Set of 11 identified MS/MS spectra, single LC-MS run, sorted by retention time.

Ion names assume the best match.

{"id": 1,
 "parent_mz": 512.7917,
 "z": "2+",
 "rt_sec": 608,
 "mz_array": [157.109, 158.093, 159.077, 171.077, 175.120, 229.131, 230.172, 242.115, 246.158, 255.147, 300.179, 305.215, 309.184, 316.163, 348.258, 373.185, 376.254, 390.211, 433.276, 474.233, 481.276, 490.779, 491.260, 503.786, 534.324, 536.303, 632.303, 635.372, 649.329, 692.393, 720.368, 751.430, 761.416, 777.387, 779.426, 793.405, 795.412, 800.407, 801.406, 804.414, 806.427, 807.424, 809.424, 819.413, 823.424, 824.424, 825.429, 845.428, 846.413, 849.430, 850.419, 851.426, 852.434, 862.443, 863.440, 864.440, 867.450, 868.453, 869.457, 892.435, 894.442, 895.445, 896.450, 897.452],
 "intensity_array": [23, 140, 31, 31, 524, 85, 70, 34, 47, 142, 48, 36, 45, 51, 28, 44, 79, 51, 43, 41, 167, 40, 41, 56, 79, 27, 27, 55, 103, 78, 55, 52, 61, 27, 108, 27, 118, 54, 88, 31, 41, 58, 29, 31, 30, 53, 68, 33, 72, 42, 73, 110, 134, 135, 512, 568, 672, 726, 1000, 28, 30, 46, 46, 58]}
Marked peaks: 157.109 y1-H2O, 158.093 y1-NH3, 175.120 y1, 229.131 y2-NH3, 246.158 y2, 305.215 cleaved tag, 316.163 y3-NH3, 348.258 a1, 373.185 y4-NH3, 376.254 b1, 390.211 y4, 433.276 b2, 474.233 y5-NH3, 491.260 y5, 503.786 parent-H2O++, 534.324 b3, 632.303 y7-NH3, 635.372 b4, 649.329 y7, 692.393 b5, 751.430 a6, 761.416 b6-H2O, 779.426 b6
Interpretation: [+304.2071]-AGTTGSAR (99%)
Measured neutral mass: 1023.569 Da

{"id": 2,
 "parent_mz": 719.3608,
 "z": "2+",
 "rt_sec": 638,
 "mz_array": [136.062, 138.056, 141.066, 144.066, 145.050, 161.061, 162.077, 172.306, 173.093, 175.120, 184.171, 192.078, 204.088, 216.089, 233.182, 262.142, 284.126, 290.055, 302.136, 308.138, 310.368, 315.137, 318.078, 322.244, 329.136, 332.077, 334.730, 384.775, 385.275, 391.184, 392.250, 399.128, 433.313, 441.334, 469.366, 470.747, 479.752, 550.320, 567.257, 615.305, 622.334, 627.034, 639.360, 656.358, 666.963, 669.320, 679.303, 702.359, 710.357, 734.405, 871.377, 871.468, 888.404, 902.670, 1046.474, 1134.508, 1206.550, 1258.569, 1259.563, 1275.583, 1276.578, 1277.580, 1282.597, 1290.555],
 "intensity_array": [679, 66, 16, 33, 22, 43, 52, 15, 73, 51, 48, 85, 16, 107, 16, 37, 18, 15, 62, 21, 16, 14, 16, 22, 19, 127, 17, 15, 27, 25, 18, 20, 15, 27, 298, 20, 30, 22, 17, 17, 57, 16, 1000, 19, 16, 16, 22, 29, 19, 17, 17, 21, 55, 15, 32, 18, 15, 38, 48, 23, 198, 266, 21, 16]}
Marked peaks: 175.120 y1, 392.250 b1, 470.747 b7-H2O++, 479.752 b7++, 550.320 b3, 567.257 y5, 710.357 parent-H2O++, 734.405 b5, 871.377 y8-NH3, 871.468 b6, 888.404 y8, 1046.474 y10
Interpretation: [+304.2071]-SSAPSHSMSSR (90%)
Measured neutral mass: 1436.707 Da

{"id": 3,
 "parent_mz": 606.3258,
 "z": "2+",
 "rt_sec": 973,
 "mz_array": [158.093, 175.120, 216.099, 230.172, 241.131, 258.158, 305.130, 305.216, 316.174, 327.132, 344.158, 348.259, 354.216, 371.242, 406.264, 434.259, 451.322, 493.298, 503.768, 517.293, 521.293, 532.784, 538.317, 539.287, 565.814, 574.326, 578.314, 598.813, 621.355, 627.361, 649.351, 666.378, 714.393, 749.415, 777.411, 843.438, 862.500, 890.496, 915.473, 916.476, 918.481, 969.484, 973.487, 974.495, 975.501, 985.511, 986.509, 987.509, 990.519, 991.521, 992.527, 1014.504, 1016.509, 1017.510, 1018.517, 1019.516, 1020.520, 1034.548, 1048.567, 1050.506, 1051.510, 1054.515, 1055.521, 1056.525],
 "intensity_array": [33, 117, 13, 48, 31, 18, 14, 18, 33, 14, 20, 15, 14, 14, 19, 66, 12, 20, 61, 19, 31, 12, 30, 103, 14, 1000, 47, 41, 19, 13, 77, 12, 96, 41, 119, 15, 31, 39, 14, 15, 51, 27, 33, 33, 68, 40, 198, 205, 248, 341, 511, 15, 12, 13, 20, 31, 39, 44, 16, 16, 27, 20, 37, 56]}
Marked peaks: 158.093 y1-NH3, 175.120 y1, 258.158 y2-CH4SO, 305.130 y2-NH3, 305.216 cleaved tag, 371.242 y3-CH4SO, 406.264 a1, 434.259 b1, 493.298 a2, 521.293 b2, 574.326 parent-CH4SO++, 621.355 a3, 627.361 y5-CH4SO, 649.351 b3, 714.393 y6-CH4SO, 749.415 a4, 777.411 b4, 862.500 a5, 890.496 b5, 1019.516 b6-H2O, 1020.520 b6-H2O isotope
Interpretation: [+304.2071]-ESQQLM[+15.9949]R (90%)
Measured neutral mass: 1210.637 Da

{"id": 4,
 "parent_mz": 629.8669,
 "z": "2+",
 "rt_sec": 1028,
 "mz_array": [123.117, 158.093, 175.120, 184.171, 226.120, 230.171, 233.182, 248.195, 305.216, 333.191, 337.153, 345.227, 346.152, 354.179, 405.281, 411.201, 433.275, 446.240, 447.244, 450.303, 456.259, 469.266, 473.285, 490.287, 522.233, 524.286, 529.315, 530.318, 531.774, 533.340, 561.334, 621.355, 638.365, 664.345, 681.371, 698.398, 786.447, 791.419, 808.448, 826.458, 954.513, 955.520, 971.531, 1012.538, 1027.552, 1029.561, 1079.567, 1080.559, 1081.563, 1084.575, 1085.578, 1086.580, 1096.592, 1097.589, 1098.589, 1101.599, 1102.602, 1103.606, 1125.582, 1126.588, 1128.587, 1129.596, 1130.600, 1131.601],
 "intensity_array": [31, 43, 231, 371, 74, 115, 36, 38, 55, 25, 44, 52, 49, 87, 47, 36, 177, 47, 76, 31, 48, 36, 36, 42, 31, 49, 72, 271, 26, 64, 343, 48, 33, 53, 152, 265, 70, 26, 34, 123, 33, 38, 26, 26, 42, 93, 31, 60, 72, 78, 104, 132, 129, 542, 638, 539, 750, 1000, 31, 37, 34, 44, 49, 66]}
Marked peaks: 158.093 y1-NH3, 175.120 y1, 305.216 cleaved tag, 345.227 y3, 354.179 int(QPQ), 405.281 a1, 411.201 int(PQQG), 433.275 b1, 456.259 y4-NH3, 473.285 y4, 524.286 int(PQQGL), 533.340 a2, 561.334 b2, 621.355 parent-NH3++, 681.371 y6-NH3, 698.398 y6, 786.447 b4, 826.458 y7, 971.531 b6
Interpretation: [+304.2071]-QQPQQGLR (99%)
Measured neutral mass: 1257.719 Da

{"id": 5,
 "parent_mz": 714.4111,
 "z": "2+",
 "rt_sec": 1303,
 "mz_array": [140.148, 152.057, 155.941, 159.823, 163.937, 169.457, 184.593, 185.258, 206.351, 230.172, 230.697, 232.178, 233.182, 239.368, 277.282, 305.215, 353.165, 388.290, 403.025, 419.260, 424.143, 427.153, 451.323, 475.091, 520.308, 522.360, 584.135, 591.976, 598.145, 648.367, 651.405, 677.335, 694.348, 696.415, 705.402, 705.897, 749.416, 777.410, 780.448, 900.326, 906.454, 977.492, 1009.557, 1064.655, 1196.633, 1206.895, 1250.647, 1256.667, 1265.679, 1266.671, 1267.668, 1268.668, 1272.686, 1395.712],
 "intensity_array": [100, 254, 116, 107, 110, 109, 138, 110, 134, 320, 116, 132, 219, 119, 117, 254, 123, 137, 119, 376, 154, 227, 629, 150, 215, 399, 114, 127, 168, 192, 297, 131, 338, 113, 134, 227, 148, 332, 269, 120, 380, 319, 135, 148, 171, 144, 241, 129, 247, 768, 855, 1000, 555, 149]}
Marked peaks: 305.215 cleaved tag, 419.260 b1, 451.323 y1, 520.308 b2, 522.360 y2, 648.367 b3, 651.405 y3, 705.402 parent-H2O++, 705.897 parent-NH3++, 749.416 a4, 777.410 b4, 780.448 y4, 906.454 b5, 977.492 b6, 1009.557 y6
Interpretation: [+304.2071]-NTQEEAK[+304.2071] (90%)
Measured neutral mass: 1426.808 Da

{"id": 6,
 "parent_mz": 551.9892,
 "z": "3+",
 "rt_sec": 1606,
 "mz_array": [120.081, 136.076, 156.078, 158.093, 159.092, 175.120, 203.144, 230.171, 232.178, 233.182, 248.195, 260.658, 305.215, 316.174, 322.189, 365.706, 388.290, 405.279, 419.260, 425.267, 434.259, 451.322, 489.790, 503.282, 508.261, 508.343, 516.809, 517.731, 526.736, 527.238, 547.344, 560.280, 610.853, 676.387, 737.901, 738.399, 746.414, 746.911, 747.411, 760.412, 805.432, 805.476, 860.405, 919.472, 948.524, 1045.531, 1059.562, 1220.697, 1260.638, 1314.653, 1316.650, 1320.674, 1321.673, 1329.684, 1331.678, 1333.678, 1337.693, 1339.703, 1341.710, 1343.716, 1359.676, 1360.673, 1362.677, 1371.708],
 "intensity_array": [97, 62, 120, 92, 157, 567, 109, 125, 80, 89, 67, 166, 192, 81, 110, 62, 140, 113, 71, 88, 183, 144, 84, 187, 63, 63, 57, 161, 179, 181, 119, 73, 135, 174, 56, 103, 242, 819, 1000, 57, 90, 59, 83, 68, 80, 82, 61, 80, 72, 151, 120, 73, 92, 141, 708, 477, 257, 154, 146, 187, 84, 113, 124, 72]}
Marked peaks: 158.093 y1-NH3, 175.120 y1, 305.215 cleaved tag, 425.267 y4++, 434.259 b1, 489.790 y5++, 547.344 b2, 610.853 y7++, 676.387 b3, 805.432 b4, 919.472 b5, 1220.697 y7
Interpretation: [+304.2071]-EIEENQK[+304.2071]R (99%)
Measured neutral mass: 1652.946 Da

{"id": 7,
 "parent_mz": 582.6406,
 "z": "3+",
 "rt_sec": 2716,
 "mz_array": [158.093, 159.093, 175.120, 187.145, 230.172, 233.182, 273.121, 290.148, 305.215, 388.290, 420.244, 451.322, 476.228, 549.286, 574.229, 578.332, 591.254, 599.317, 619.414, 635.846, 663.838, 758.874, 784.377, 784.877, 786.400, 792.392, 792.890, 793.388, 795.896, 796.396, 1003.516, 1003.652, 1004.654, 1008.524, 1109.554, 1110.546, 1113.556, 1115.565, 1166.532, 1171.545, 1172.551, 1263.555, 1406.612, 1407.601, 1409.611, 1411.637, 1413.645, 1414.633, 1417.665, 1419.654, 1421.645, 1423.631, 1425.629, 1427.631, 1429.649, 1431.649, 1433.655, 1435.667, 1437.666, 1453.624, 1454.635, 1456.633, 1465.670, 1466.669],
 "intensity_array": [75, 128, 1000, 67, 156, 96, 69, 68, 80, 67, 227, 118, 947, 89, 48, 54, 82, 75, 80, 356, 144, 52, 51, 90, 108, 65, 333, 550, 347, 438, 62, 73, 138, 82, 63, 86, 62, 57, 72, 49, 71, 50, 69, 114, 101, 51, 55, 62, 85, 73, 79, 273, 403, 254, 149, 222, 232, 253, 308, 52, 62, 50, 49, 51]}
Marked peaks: 158.093 y1-NH3, 159.093 Imm-W, 175.120 y1, 273.121 y2-NH3, 290.148 y2, 305.215 cleaved tag, 420.244 b1, 476.228 y3, 549.286 b2, 574.229 y4-NH3, 578.332 b5++, 591.254 y4, 599.317 y7++, 635.846 b6++, 663.838 y8++, 786.400 b8++
Interpretation: [+304.2071]-DESSK[+304.2071]DWDR (99%)
Measured neutral mass: 1744.900 Da

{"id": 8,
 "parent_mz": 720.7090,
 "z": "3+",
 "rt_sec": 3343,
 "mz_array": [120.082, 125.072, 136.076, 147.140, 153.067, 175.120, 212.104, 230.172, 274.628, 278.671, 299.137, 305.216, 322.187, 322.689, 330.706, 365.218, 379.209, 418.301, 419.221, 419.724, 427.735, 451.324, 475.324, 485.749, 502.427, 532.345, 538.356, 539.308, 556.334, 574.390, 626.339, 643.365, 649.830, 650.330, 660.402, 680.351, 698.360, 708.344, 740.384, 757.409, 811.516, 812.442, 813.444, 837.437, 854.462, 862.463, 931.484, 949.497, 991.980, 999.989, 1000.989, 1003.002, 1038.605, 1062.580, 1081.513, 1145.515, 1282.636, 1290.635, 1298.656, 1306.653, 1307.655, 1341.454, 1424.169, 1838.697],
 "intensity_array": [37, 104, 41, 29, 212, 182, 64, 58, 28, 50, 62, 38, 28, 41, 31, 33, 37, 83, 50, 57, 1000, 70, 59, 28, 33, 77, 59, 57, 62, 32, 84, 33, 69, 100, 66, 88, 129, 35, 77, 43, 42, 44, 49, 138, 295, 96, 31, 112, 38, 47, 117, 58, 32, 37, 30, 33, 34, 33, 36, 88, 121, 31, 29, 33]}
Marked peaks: 175.120 y1, 212.104 int(PN), 278.671 y5++, 299.137 int(PNS), 305.216 cleaved tag, 322.187 y6++, 379.209 y7++, 418.301 b1, 419.221 y8-NH3++, 427.735 y8++, 532.345 b2, 539.308 y5-NH3, 556.334 y5, 626.339 y6-NH3, 643.365 y6, 649.830 y12++, 650.330 y12++ isotope, 660.402 b3, 740.384 y7-NH3, 757.409 y7, 837.437 y8-NH3, 854.462 y8, 862.463 b5, 931.484 b6-H2O, 949.497 b6, 1062.580 b7, 1081.513 y10-NH3, 1298.656 y12, 1306.653 b9, 1307.655 b9 isotope
Interpretation: [+304.2071]-LNQSDSIEDPNSPAGRR (99%)
Measured neutral mass: 2159.105 Da

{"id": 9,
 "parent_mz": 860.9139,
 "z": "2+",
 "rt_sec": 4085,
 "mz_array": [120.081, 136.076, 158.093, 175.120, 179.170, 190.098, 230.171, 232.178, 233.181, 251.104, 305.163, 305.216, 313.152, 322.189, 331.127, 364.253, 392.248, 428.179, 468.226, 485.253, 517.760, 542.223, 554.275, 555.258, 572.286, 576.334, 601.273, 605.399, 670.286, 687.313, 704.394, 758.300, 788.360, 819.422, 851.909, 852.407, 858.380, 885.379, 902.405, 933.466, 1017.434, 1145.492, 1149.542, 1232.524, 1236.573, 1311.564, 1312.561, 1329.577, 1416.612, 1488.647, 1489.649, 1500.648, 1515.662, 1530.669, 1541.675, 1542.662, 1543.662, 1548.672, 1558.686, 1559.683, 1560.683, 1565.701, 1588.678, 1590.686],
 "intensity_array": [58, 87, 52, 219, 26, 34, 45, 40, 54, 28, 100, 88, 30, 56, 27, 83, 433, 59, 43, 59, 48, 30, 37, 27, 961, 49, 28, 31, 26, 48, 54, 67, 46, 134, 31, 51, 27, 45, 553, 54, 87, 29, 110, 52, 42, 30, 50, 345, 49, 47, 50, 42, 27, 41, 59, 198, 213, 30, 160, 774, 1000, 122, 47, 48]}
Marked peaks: 120.081 Imm-F, 136.076 Imm-Y, 158.093 y1-NH3, 175.120 y1, 251.104 int(SY), 305.163 y2-NH3, 305.216 cleaved tag, 313.152 int(PSQ), 322.189 y2, 331.127 int(SQD), 364.253 a1, 392.248 b1, 428.179 int(PSQD), 468.226 y3-NH3, 485.253 y3, 542.223 int(PSQDN), 554.275 y4-H2O, 555.258 y4-NH3, 572.286 y4, 576.334 b3, 670.286 y5-NH3, 687.313 y5, 704.394 b4, 788.360 y6, 819.422 b5, 851.909 parent-H2O++, 852.407 parent-NH3++, 885.379 y7-NH3, 902.405 y7, 933.466 b6, 1017.434 y8, 1145.492 y9, 1149.542 b8, 1232.524 y10, 1236.573 b9, 1311.564 y11-H2O, 1312.561 y11-NH3, 1329.577 y11
Interpretation: [+304.2071]-SPSQDNTDSYFR (99%)
Measured neutral mass: 1719.813 Da

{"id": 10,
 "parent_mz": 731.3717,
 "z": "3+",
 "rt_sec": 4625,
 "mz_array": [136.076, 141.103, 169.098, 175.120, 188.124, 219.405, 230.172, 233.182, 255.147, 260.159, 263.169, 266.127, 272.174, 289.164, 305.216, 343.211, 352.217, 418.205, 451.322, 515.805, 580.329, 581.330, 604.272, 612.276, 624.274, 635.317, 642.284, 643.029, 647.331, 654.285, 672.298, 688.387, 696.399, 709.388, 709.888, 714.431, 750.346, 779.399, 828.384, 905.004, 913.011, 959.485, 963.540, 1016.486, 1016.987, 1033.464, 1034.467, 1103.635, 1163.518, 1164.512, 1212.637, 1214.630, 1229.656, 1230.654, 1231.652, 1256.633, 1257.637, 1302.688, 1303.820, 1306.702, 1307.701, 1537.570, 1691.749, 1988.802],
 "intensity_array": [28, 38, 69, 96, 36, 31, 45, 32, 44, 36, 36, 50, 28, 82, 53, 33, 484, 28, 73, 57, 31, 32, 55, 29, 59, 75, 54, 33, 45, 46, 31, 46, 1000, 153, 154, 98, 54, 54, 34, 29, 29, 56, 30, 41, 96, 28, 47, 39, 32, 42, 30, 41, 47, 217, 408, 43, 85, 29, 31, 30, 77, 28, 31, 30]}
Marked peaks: 136.076 Imm-Y, 175.120 y1, 255.147 y2-NH3, 272.174 y2, 305.216 cleaved tag, 343.211 y3, 515.805 b6++, 580.329 b7++, 635.317 y5, 750.346 y6, 779.399 b11++, 1033.464 y9
Interpretation: [+304.2071]-LRVNQDEPADDYEAPR (90%)
Measured neutral mass: 2191.093 Da

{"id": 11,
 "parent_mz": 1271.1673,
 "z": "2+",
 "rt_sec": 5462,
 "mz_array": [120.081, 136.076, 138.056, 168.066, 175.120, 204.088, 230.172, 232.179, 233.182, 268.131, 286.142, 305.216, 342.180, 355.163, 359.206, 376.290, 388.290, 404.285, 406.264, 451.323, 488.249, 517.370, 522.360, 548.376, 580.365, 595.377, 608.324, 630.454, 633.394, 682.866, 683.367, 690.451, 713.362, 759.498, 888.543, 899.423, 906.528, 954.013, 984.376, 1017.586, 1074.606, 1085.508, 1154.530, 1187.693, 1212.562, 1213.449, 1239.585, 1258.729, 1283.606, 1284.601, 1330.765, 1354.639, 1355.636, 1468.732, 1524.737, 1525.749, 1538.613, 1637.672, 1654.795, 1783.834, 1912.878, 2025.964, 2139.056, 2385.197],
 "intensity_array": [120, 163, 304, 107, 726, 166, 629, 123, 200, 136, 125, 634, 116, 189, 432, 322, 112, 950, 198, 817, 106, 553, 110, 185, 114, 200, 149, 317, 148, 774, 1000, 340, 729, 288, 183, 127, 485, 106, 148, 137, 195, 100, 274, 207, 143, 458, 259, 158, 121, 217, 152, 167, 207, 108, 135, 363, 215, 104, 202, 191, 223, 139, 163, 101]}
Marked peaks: 175.120 y1, 305.216 cleaved tag, 342.180 y3-NH3, 355.163 int(EPQ), 359.206 y3, 376.290 a1, 404.285 b1, 488.249 y4, 517.370 b2, 630.454 b3, 713.362 y6, 759.498 b4, 888.543 b5, 899.423 y8, 1017.586 b6, 1074.606 b7, 1187.693 b8, 1212.562 y12, 1258.729 b9, 1283.606 y13, 1354.639 y14, 1355.636 y14 isotope, 1524.737 y16
Interpretation: [+304.2071]-VLLEEEGLAAGAGQGEPQEPSR (99%)
Measured neutral mass: 2540.320 Da

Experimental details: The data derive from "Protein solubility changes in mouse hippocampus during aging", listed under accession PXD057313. The biological source of the sample is Mus musculus. Experimental condition: run type: fraction series; material: hippocampus; fraction: 27. Digestion of the proteins employed trypsin. Fragmentation was carried out by HCD, with Orbitrap Exploris 480 as the instrument.